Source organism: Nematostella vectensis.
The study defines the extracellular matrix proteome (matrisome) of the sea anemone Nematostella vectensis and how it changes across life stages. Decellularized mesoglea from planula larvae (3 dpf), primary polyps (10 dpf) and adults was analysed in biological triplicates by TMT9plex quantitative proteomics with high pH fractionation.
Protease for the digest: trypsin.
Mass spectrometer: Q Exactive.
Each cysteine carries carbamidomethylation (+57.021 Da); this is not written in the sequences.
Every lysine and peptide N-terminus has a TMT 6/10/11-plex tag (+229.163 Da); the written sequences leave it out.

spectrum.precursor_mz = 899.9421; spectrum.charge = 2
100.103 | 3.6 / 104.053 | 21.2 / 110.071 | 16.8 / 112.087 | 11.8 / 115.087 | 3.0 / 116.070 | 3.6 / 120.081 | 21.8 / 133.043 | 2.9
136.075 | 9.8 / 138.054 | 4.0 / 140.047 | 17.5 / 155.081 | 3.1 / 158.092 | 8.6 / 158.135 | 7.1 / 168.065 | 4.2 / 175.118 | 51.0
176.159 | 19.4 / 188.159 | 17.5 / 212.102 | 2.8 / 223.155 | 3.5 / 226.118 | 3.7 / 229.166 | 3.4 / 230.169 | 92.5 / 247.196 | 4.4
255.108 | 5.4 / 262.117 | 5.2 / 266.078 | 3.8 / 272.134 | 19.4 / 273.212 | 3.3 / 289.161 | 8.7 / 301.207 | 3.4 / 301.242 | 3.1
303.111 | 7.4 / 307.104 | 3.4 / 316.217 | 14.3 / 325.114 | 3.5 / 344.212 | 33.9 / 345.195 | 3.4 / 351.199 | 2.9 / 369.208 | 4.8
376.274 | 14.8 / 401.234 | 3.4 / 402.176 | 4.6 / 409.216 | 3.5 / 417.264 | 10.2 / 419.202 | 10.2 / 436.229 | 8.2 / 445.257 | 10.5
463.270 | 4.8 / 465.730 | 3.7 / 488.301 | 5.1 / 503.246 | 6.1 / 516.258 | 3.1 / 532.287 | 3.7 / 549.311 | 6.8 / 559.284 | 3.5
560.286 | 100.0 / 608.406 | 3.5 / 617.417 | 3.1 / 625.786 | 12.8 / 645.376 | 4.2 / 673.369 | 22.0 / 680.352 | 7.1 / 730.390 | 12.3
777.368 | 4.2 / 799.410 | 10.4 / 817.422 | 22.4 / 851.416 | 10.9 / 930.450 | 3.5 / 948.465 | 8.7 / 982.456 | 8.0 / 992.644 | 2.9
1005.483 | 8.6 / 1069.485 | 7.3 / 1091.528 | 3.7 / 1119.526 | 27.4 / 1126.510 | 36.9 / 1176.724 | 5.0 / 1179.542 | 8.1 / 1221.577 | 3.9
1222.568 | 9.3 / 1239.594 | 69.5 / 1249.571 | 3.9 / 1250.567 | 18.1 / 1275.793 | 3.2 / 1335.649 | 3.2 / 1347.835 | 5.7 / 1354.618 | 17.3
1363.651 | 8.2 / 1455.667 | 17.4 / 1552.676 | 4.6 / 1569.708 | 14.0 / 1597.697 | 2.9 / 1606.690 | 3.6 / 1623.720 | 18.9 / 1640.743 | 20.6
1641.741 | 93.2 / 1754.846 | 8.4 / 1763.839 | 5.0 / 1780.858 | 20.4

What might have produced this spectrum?
* NTDIGSMGNMLFNR: 99%

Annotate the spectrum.
y1 at 175.118, y2 at 289.161, y3 at 436.229, y4 at 549.311, y5 at 680.352, y7 at 851.416, y8 at 982.456, y9 at 1069.485, y10 at 1126.510, y11 at 1239.594, y12 at 1354.618, y13 at 1455.667, b1 at 344.212, b2 at 445.257, b3 at 560.286, b4 at 673.369, b5 at 730.390, b6 at 817.422, b7 at 948.465, b8 at 1005.483, b9 at 1119.526, b10 at 1250.567, b11 at 1363.651, y1-NH3 at 158.092, y2-NH3 at 272.134, y3-NH3 at 419.202, y6-NH3 at 777.368, y11-H2O at 1221.577, y11-NH3 at 1222.568, b6-H2O at 799.410, b7-H2O at 930.450, a1 at 316.217, a2 at 417.264, a3 at 532.287, a4 at 645.376, a9 at 1091.528, a11 at 1335.649, internal-FN at 262.117, internal-MGN at 303.111, M immonium at 104.053, R-NH3 immonium at 112.087, F immonium at 120.081, intact tag at 230.169

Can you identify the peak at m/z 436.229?
The peak at m/z 436.229 is assigned to y3, which represents the last 3 residues (FNR), charge 1+.